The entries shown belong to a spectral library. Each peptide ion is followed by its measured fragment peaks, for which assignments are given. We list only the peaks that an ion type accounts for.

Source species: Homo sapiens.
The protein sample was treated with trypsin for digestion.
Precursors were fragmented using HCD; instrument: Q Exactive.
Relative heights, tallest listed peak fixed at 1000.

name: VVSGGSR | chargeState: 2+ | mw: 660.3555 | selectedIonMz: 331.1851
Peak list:
112.087	25 "immonium R-NH3"
117.066	20 "internal SG-CO"
145.061	40 "internal SG"
158.092	66 "y1-NH3"
171.149	853 "a2"
175.119	108 "y1"
187.108	16 "internal VS"
199.144	174 "b2"
202.083	26 "internal SGG"
245.124	30 "y2-NH3"
262.150	14 "y2"
289.115	23 "internal SGGS"
302.146	31 "y3-NH3"
319.174	22 "y3"
359.167	23 "y4-NH3"
376.194	85 "y4"
445.216	34 "y5-H2O"
446.199	52 "y5-NH3"
463.226	1000 "y5"
544.286	21 "y6-H2O"
562.295	138 "y6"
Estimated probability: 99%

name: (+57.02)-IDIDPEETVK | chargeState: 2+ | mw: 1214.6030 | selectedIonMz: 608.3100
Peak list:
102.055	26 "immonium E"
129.102	125 "y1-H2O"
130.086	42 "y1-NH3"
143.118	1000 "a1"
147.113	82 "y1"
173.129	23 "internal TV-CO"
201.124	23 "internal TV"
227.102	36 "internal PE"
229.117	17 "internal DI"
258.145	90 "a2"
286.140	269 "b2"
347.228	34 "y3"
356.146	44 "internal PEE"
457.194	27 "internal PEET"
476.273	31 "y4"
514.253	15 "b4"
556.262	20 "internal PEETV"
702.367	250 "y6"
817.393	87 "y7"
930.479	91 "y8"
1045.506	104 "y9"
Estimated probability: 85%